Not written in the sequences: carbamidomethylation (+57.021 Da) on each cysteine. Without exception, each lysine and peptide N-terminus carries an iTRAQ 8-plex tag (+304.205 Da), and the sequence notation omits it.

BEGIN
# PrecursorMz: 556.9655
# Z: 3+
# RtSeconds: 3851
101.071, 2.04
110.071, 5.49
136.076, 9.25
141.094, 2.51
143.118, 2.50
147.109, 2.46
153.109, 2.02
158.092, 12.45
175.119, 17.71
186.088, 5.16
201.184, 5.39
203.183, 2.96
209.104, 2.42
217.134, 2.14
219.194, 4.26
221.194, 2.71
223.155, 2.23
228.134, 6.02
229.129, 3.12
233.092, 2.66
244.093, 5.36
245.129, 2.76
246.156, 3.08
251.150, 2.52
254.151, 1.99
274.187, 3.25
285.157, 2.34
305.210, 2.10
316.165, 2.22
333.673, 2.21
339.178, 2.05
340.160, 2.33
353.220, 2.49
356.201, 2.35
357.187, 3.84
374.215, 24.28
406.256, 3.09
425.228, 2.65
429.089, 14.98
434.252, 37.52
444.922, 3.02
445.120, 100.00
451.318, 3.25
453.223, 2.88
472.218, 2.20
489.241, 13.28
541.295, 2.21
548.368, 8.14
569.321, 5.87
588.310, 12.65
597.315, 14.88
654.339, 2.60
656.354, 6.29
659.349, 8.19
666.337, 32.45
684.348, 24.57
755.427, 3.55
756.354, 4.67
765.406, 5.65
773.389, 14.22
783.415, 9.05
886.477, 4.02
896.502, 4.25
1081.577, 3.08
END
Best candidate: EYSVLNAVDQAR (confidence 99%)
PTMs: only the fixed ones
Elemental formula: C65[13C]7H117N20[15N]O24
Monoisotopic mass: 1667.8786 Da
Error: -2.3 ppm
Cleavages seen: 11 of 11
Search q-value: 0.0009
Measured neutral mass: 1667.875 Da
Ion assignments:
Imm-Q: 101.071
Imm-Y: 136.076
y1-NH3+: 158.092
y1+: 175.119
internal NA: 186.088
internal LN: 228.134
y2-NH3+: 229.129
internal DQ: 244.093
y4++: 245.129
y2+: 246.156
internal NAV: 285.157
intact tag: 305.210
y3-H2O+: 356.201
y3-NH3+: 357.187
y3+: 374.215
a1+: 406.256
b1+: 434.252
y4-NH3+: 472.218
y4+: 489.241
a2+: 569.321
y5+: 588.310
b2+: 597.315
a3+: 656.354
y6+: 659.349
b3-H2O+: 666.337
b3+: 684.348
a4+: 755.427
y7-NH3+: 756.354
b4-H2O+: 765.406
y7+: 773.389
b4+: 783.415
y8+: 886.477
b5+: 896.502
b7+: 1081.577

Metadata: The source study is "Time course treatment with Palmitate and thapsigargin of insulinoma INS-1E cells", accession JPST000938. Origin (species): Rattus rattus. Conditions of this sample: material: INS-1E insulinoma cells; strain: INS-1E. Enzymatic digestion was performed using trypsin. Acquisition details: instrument LTQ Orbitrap Velos, fragmentation HCD.